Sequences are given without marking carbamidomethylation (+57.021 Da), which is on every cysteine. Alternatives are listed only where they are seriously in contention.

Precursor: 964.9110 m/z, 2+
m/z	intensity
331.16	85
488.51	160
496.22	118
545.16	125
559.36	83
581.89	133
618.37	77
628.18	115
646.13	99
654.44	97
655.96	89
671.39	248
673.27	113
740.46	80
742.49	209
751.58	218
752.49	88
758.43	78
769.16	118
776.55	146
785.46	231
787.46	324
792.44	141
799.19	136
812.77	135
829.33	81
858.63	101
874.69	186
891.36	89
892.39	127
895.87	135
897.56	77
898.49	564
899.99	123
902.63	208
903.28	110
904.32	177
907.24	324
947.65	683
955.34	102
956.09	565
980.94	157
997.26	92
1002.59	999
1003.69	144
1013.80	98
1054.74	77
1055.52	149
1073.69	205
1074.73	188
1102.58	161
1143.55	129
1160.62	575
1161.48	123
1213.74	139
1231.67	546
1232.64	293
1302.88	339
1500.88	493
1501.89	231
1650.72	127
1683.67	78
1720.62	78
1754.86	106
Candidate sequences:
1. NM[Oxidation]S[Phospho]PTAASASGANNAELAR | confident, 98%
PTMs: oxidation on M2 and phosphorylation on S3; Chemical formula: C72H122N25O33PS; Monoisotopic mass: 1927.8095 Da; Error: -1.1 ppm; Cleavages seen: 13 of 18; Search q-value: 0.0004; Order taken from the database: N1-S3, P4-T5, S10-G11, E16-L17
Matched peaks: b3-H3PO4 = 331.16, y4 = 488.51, y5 = 559.36, b7-H3PO4 = 671.39, y6 = 673.27, b8-H3PO4 = 758.43, b7 = 769.16, y17-H3PO4++ = 785.46, y7 = 787.46, b9-H3PO4 = 829.33, y8 = 858.63, y9-H2O = 897.56, p-H2O++ = 956.09, y10 = 1002.59, y10 iso1 = 1003.69, b11-NH3 = 1054.74, y11 = 1073.69, y12-NH3 = 1143.55, y12 = 1160.62, y12 iso1 = 1161.48, y13-H2O = 1213.74, y13 = 1231.67, y13 iso1 = 1232.64, y14 = 1302.88, y16 = 1500.88, y16 iso1 = 1501.89, b17 = 1683.67, b18 = 1754.86

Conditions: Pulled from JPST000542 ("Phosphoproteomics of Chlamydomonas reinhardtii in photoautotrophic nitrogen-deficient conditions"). Recorded for this sample: organism: Chlamydomonas reinhardtii; material: cells; medium: photoautotrophic, nitrogen-deficient, air with 5% CO2. Peptides were generated by digestion with trypsin. The measurements were made on LTQ Orbitrap. Fragment masses are of low resolution, good to about 0.5 m/z.